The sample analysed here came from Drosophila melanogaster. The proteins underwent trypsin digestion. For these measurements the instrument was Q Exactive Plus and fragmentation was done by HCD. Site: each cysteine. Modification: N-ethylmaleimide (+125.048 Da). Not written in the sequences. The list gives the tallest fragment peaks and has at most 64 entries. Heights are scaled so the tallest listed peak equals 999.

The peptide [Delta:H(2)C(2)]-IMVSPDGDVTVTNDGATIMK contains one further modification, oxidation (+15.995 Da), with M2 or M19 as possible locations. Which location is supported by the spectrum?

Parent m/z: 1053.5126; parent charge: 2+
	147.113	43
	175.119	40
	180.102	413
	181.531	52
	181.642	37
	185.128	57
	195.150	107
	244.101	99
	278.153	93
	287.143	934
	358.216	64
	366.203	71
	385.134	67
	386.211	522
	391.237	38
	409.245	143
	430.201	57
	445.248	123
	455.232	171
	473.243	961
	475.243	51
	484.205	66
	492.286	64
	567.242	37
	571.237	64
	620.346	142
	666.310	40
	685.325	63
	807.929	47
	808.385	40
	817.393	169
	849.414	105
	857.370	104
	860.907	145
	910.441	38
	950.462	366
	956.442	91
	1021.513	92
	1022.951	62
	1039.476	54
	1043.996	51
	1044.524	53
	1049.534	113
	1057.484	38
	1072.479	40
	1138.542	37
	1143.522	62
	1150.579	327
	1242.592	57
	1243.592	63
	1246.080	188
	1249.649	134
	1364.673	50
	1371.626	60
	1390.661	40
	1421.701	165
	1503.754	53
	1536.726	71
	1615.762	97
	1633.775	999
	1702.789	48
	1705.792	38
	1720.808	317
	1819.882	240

Result: site M2, [Delta:H(2)C(2)]-IM[Oxidation]VSPDGDVTVTNDGATIMK. Modification at M2 explains b2 at 287.143, b4 at 473.243 and y16 at 1633.775; modification at M19 does not.

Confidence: probable
Annotation: 147.11 = y1; 278.15 = y2; 287.14 = b2; 358.22 = a3; 385.13 = internal PDGD; 386.21 = b3; 391.24 = y3; 409.25 = b4-CH4SO; 445.25 = a4; 455.23 = b4-H2O; 473.24 = b4; 484.21 = internal PDGDV; 492.29 = y4; 620.35 = y6; 685.33 = b6; 808.39 = y16-H2O++; 817.39 = y16++; 849.41 = y8; 857.37 = b8; 860.91 = y17++; 910.44 = y18++; 950.46 = y9; 956.44 = b9; 1021.51 = parent-CH4SO++; 1039.48 = b10-H2O; 1049.53 = y10; 1057.48 = b10; 1138.54 = b11-H2O; 1150.58 = y11; 1249.65 = y12; 1364.67 = y13; 1421.70 = y14; 1536.73 = y15; 1615.76 = y16-H2O; 1633.78 = y16; 1702.79 = y17-H2O; 1720.81 = y17; 1819.88 = y18